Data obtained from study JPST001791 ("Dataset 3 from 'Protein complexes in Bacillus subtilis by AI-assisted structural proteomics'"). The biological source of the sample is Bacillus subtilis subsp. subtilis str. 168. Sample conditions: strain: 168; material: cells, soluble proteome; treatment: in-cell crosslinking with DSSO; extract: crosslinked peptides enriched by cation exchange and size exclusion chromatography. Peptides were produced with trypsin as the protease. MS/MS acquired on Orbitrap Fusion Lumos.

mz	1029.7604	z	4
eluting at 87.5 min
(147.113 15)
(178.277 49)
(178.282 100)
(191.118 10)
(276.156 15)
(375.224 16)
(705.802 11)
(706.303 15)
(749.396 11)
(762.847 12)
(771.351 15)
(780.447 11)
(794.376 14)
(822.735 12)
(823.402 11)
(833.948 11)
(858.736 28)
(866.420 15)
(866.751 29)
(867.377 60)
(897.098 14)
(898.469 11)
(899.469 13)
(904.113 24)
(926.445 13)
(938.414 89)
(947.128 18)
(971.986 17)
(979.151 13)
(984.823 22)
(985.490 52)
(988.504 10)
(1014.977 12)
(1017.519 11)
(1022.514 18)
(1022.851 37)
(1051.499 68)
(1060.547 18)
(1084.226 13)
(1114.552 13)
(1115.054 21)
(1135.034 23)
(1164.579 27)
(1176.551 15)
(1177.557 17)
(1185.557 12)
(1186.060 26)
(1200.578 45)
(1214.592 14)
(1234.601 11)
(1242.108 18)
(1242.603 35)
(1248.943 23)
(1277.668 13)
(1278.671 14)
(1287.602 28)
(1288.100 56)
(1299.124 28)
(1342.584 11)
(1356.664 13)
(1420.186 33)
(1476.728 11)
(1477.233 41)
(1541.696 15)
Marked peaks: {"938.414": "y8+", "1051.499": "y9+", "867.377": "y7+", "1022.851": "b28+++ 13C", "1242.603": "b23++ 13C", "1420.186": "b26++", "866.751": "b24+++ 13C", "1299.124": "b24++", "1164.579": "y10+", "1186.060": "b22++ 13C", "904.113": "b25+++", "1135.034": "b21++", "984.823": "b27+++", "1242.108": "b23++", "947.128": "b26+++", "1022.514": "b28+++", "375.224": "y3+", "147.113": "y1+", "276.156": "y2+", "1176.551": "b22-H2O++", "866.420": "b24+++", "1278.671": "y11+ 13C", "1277.668": "y11+", "1185.557": "b22++", "1476.728": "b27++", "191.118": "a2+"}
Shortlist: {"AFSDDNITHVSGKVDPIDDIETINLELILADM(+15.99)ETVEK": "fairly high"}
Elemental formula: C178H287N43O66S
Theoretical neutral mass: 4115.0144 Da
Precursor error: -0.5 ppm
Matched intensity: 46%
Backbone bonds with an ion: 13 of 36
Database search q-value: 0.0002
Order taken from the database: A1-E21, D31-T34